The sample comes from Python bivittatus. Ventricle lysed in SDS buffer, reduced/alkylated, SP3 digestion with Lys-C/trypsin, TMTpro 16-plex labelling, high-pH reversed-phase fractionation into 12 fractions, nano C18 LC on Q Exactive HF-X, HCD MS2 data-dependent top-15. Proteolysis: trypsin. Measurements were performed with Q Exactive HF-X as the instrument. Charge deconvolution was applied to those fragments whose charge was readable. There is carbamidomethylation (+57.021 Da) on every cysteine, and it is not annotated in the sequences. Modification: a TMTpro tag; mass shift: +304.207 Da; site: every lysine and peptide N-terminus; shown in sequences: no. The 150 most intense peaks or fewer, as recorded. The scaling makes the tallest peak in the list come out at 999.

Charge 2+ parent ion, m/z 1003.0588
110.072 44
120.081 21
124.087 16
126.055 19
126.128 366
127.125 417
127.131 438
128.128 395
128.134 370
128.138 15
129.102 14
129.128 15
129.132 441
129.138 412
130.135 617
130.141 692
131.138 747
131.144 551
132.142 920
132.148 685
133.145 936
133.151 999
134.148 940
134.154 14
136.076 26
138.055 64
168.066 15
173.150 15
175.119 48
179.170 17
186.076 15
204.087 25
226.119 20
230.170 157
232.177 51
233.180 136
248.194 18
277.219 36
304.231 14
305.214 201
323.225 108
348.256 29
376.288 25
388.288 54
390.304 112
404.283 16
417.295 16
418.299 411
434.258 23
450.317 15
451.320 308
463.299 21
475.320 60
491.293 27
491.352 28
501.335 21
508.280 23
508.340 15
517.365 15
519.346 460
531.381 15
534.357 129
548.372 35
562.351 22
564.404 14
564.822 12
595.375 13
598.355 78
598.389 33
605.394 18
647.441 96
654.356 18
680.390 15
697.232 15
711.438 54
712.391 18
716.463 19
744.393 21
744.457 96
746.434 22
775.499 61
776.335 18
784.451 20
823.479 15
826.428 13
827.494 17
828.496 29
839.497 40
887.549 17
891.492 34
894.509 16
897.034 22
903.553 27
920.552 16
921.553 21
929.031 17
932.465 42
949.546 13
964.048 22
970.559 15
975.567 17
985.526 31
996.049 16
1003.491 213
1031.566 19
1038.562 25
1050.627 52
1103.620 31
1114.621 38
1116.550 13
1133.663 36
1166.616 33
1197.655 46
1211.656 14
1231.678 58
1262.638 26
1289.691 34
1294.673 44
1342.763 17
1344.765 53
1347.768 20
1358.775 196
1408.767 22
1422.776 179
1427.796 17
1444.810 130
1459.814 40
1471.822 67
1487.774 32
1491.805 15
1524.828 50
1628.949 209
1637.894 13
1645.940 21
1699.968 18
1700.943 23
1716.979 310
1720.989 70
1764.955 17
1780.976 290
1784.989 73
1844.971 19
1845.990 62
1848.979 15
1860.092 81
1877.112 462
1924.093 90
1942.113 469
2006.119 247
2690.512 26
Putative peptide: LTPQM(ox)FQQLM(ox)K (0.99)
Formula: C77[13C]14H151N17[15N]4O24S2 | Monoisotopic mass: 2004.1033 Da | Precursor error: -0.1 ppm | Cleavages seen: 9 of 10 | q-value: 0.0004 | Protein: Eukaryotic translation initiation factor 4 gamma 1 isoform X1 (EIF4G1, A0A9F5MUZ6) | Residues: 758-768 | Species: Python bivittatus
Fragment annotation: 451.320 (y1) | 598.355 (y2) | 711.438 (y3) | 839.497 (y4) | 1114.621 (y6) | 418.299 (b1) | 519.346 (b2) | 744.457 (b4) | 891.492 (b5) | 1038.562 (b6) | 1166.616 (b7) | 1294.673 (b8) | 534.357 (y2-64) | 647.441 (y3-64) | 775.499 (y4-64) | 903.553 (y5-64) | 1050.627 (y6-64) | 1197.655 (y7-64) | 1422.776 (y9-64) | 501.335 (b2-18) | 598.389 (b3-18) | 827.494 (b5-64) | 390.304 (a1) | 491.352 (a2) | 716.463 (a4) | 776.335 (PQM(ox)FQQ internal) | 120.081 (immonium F) | 305.214 (cleaved tag) | 126.128 (tag reporter) | 127.125 (tag reporter) | 127.131 (tag reporter) | 128.128 (tag reporter) | 128.134 (tag reporter) | 128.138 (tag reporter) | 129.128 (tag reporter) | 129.132 (tag reporter) | 129.138 (tag reporter) | 130.135 (tag reporter) | 130.141 (tag reporter) | 131.138 (tag reporter) | 131.144 (tag reporter) | 132.142 (tag reporter) | 132.148 (tag reporter) | 133.145 (tag reporter) | 133.151 (tag reporter) | 134.148 (tag reporter) | 134.154 (tag reporter)